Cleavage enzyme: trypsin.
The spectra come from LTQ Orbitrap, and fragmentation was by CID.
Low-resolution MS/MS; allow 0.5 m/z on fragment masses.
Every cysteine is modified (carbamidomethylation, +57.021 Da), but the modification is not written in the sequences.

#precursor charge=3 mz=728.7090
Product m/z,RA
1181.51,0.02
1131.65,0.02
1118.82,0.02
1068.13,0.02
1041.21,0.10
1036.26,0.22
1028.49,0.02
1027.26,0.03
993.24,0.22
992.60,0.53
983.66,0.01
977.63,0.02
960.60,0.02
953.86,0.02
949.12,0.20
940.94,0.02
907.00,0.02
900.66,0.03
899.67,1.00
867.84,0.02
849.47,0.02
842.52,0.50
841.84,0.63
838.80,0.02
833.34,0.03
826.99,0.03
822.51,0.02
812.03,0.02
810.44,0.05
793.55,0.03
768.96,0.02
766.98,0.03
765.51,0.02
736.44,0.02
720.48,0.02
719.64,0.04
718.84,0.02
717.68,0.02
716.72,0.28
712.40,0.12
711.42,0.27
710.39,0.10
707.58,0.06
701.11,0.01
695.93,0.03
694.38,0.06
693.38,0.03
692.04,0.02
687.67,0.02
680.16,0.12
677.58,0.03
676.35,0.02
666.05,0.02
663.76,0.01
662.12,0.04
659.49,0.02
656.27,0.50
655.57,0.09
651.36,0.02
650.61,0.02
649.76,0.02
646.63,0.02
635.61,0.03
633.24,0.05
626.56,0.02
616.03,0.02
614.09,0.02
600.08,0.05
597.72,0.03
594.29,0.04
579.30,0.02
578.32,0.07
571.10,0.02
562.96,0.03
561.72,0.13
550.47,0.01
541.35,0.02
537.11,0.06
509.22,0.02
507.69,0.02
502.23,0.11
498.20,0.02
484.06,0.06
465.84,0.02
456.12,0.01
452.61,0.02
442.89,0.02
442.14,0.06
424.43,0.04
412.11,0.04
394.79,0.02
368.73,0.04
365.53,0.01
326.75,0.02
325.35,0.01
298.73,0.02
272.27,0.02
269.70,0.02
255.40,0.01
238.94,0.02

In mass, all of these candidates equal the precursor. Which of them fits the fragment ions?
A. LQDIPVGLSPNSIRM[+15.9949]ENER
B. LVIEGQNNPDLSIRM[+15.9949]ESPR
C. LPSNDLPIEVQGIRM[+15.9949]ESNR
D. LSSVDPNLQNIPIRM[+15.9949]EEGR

(D)

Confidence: confident, 99%
Ions assigned:
680.16,y11++
736.44,y12++ +L
841.84,y14++ +PN
561.72,y14+++
899.67,y15++ +D
949.12,y16++ +V
992.60,y17++ +S
1036.26,y18++ +S
502.23,b5
656.27,y17-H2O+++